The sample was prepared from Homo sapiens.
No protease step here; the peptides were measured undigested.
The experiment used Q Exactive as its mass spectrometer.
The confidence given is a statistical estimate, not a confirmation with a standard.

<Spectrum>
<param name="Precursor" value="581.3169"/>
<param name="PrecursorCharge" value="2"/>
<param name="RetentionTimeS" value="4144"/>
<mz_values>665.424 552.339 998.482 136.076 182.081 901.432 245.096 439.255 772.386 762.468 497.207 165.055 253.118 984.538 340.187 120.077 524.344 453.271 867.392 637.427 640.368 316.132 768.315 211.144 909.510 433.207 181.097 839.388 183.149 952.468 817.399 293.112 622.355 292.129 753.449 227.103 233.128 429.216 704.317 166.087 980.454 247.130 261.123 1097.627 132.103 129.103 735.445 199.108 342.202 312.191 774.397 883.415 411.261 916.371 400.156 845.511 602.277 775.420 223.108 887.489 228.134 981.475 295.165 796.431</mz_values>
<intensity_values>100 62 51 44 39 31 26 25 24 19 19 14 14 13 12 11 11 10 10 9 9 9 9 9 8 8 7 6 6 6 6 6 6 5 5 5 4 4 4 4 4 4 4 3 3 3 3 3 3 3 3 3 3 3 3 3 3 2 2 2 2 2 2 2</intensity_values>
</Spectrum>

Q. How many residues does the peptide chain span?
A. The peptide is 10 residues long.

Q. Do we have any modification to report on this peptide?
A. Yes. Reportable: oxidation on M8.

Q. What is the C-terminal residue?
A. Residue: tyrosine (Y).

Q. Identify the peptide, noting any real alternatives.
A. IPIEVIPM[Oxidation]AY
Reliability: 0.98
Could also be: none close

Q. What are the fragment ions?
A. 136.076 -> imm(Y), 182.081 -> y(1)+, 183.149 -> a(2)+, 211.144 -> b(2)+, 245.096 -> internal-PM[Oxidation], 253.118 -> y(2)+, 316.132 -> internal-PM[Oxidation]A, 340.187 -> internal-PIE, 342.202 -> internal-IEV, 400.156 -> y(3)+, 429.216 -> internal-IPM[Oxidation]A, 433.207 -> y(4)-CH4SO+, 439.255 -> internal-PIEV, 453.271 -> b(4)+, 497.207 -> y(4)+, 524.344 -> a(5)+, 552.339 -> b(5)+, 637.427 -> a(6)+, 665.424 -> b(6)+, 845.511 -> b(8)-CH4SO+, 887.489 -> y(8)-CH4SO+, 909.510 -> b(8)+, 984.538 -> y(9)-CH4SO+

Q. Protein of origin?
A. Ribose-5-phosphate isomerase (RPIA, P49247), residues 213 to 222.